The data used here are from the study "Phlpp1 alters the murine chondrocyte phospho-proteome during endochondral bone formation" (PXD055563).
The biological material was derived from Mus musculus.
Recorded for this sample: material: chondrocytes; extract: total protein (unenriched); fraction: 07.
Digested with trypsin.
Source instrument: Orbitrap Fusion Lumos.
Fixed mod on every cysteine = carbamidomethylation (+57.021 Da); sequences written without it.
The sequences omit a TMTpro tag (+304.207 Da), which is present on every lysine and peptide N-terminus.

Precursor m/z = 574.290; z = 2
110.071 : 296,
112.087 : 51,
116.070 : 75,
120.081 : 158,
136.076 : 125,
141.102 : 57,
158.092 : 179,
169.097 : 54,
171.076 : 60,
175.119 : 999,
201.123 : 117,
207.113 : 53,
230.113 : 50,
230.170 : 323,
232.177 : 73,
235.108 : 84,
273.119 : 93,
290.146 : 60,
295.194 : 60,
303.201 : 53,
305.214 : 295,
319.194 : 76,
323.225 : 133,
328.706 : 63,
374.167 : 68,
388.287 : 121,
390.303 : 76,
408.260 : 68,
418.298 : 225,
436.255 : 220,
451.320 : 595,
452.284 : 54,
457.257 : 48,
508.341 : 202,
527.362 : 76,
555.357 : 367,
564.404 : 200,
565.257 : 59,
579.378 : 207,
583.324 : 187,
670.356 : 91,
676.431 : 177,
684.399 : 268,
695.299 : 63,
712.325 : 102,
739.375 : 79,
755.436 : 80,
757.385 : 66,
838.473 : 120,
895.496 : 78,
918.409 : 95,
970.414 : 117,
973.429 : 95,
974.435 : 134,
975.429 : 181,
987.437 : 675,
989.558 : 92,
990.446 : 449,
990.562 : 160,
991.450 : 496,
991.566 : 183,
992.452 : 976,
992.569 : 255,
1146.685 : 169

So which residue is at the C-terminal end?
Residue: arginine (R).

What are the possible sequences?
MFSSTDR
Posterior probability: 0.99
Runners-up: none close

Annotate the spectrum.
112.087 imm. R-NH3
120.081 imm. F
158.092 y1-NH3
175.119 y1
273.119 y2-NH3
290.146 y2
305.214 cleaved tag
374.167 y3-NH3
408.260 a1
436.255 b1
565.257 y5
583.324 b2
670.356 b3
695.299 y6-NH3
712.325 y6
739.375 b4-H2O
757.385 b4
Probably mixed in: IHEATGMPAGK, 3+, precursor 574.00. Ions: y1 451.320, y2 508.341, b2 555.357, y3 579.378, y4 676.431, b3 684.399, b4 755.436